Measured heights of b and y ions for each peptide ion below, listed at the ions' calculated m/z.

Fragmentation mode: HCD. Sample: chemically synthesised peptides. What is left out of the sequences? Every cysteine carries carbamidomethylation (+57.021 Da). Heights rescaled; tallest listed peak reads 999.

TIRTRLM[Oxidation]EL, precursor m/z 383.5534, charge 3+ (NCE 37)
<peaks>
132.102: 192 <y1>
215.139: 59 <b2>
314.698: 999 <b5^2>
371.240: 335 <b3>
444.758: 184 <b7^2>
472.288: 22 <b4>
628.389: 18 <b5>
677.365: 14 <y5>
741.473: 36 <b6>
</peaks>

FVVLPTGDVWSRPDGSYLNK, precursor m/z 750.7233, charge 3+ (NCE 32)
<peaks>
147.113: 59 <y1>
247.144: 999 <b2>
261.156: 214 <y2>
346.213: 540 <b3>
374.240: 62 <y3>
459.297: 34 <b4>
537.303: 21 <y4>
568.788: 4 <y10^2>
624.335: 7 <y5>
661.828: 16 <y11^2>
681.357: 94 <y6>
711.362: 65 <y12^2>
768.876: 11 <y13^2>
796.384: 7 <y7>
797.386: 84 <y14^2>
847.910: 128 <y15^2>
857.433: 8 <b16^2>
893.436: 49 <y8>
896.437: 936 <y16^2>
952.979: 151 <y17^2>
995.507: 9 <b18^2>
1002.513: 79 <y18^2>
1049.537: 15 <y9>
1136.569: 46 <y10>
1322.649: 63 <y11>
1421.717: 32 <y12>
1536.744: 7 <y13>
1593.766: 13 <y14>
1694.813: 12 <y15>
1791.866: 15 <y16>
</peaks>

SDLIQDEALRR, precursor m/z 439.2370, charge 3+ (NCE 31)
<peaks>
175.119: 197 <y1>
203.066: 237 <b2>
258.174: 84 <y4^2>
316.150: 123 <b3>
322.696: 446 <y5^2>
380.209: 139 <y6^2>
444.238: 682 <y7^2>
500.780: 999 <y8^2>
515.341: 34 <y4>
557.322: 821 <y9^2>
614.836: 224 <y10^2>
644.384: 45 <y5>
759.411: 50 <y6>
887.469: 39 <y7>
</peaks>

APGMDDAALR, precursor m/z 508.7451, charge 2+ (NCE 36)
<peaks>
169.097: 108 <b2>
175.119: 173 <y1>
226.119: 96 <b3>
359.240: 22 <y3>
430.277: 308 <y4>
473.227: 439 <y9^2>
545.304: 285 <y5>
660.331: 377 <y6>
791.372: 279 <y7>
848.393: 999 <y8>
945.446: 88 <y9>
</peaks>

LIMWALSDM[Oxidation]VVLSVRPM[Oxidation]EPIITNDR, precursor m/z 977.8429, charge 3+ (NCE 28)
<peaks>
175.119: 393 <y1>
227.175: 893 <b2>
358.216: 270 <b3>
615.332: 399 <b5>
772.398: 455 <y13^2>
828.941: 336 <y14^2>
878.475: 379 <y15^2>
928.009: 370 <y16^2>
957.500: 419 <y8>
1059.040: 429 <y18^2>
1102.556: 958 <y19^2>
1159.098: 912 <y20^2>
1194.617: 999 <y21^2>
</peaks>

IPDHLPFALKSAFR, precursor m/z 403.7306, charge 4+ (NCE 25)
<peaks>
175.119: 15 <y1>
211.144: 7 <b2>
232.119: 10 <b4^2>
240.632: 7 <y4^2>
288.661: 10 <b5^2>
304.679: 35 <y5^2>
322.187: 22 <y2>
326.171: 3 <b3>
337.187: 2 <b6^2>
346.203: 73 <y9^3>
361.221: 22 <y6^2>
383.897: 3 <y10^3>
393.224: 31 <y3>
396.740: 35 <y7^2>
410.721: 1 <b7^2>
429.584: 157 <y11^3>
446.240: 4 <b8^2>
463.230: 155 <b4>
467.926: 98 <y12^3>
470.274: 57 <y8^2>
479.934: 20 <b13^3>
480.257: 242 <y4>
500.277: 999 <y13^3>
518.801: 296 <y9^2>
566.829: 3 <b10^2>
575.343: 96 <y10^2>
576.314: 10 <b5>
608.352: 109 <y5>
610.345: 6 <b11^2>
643.872: 75 <y11^2>
673.367: 1 <b6>
701.385: 49 <y12^2>
721.436: 34 <y6>
792.473: 35 <y7>
820.435: 1 <b7>
891.472: 40 <b8>
939.541: 11 <y8>
1004.556: 2 <b9>
1036.594: 54 <y9>
1149.678: 4 <y10>
</peaks>

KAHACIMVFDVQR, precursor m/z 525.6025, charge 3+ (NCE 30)
<peaks>
175.119: 135 <y1>
200.139: 18 <b2>
201.627: 7 <y3^2>
284.637: 67 <b5^2>
303.178: 55 <y2>
332.674: 95 <y5^2>
337.198: 21 <b3>
341.179: 241 <b6^2>
382.208: 19 <y6^2>
402.246: 269 <y3>
406.699: 392 <b7^2>
408.235: 17 <b4>
456.233: 151 <b8^2>
517.273: 468 <y4>
529.767: 9 <b9^2>
568.266: 113 <b5>
587.281: 28 <b10^2>
664.341: 999 <y5>
681.350: 256 <b6>
688.334: 11 <y11^2>
763.410: 468 <y6>
812.391: 260 <b7>
894.450: 157 <y7>
911.459: 109 <b8>
1007.534: 15 <y8>
</peaks>

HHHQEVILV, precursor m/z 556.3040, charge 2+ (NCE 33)
<peaks>
118.086: 34 <y1>
231.170: 223 <y2>
270.625: 89 <b4^2>
275.125: 101 <b2>
335.146: 762 <b5^2>
384.680: 999 <b6^2>
412.184: 62 <b3>
441.222: 215 <b7^2>
497.764: 27 <b8^2>
540.243: 26 <b4>
669.285: 190 <b5>
768.354: 438 <b6>
881.438: 256 <b7>
994.522: 19 <b8>
</peaks>

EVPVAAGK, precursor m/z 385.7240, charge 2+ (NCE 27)
<peaks>
147.113: 85 <y1>
204.134: 54 <y2>
229.118: 82 <b2>
271.668: 999 <y6^2>
275.171: 86 <y3>
346.208: 279 <y4>
445.277: 124 <y5>
542.330: 710 <y6>
</peaks>

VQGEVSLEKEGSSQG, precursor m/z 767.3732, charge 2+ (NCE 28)
<peaks>
204.098: 129 <y2>
228.134: 999 <b2>
285.156: 238 <b3>
291.130: 78 <y3>
378.162: 28 <y4>
414.198: 483 <b4>
435.183: 26 <y5>
513.267: 101 <b5>
564.226: 75 <y6>
665.828: 17 <b13^2>
692.321: 372 <y7>
713.383: 48 <b7>
717.839: 59 <y14^2>
821.364: 376 <y8>
842.425: 47 <b8>
934.448: 238 <y9>
1021.480: 877 <y10>
1099.563: 43 <b10>
1120.548: 447 <y11>
1156.584: 42 <b11>
1243.616: 36 <b12>
1249.591: 85 <y12>
1306.612: 914 <y13>
1330.649: 39 <b13>
</peaks>

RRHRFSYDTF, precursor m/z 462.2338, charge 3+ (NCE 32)
<peaks>
157.108: 28 <b2^2>
166.086: 999 <y1>
225.638: 14 <b3^2>
267.134: 131 <y2>
303.688: 41 <b4^2>
502.270: 100 <b7^2>
559.784: 639 <b8^2>
610.308: 95 <b9^2>
</peaks>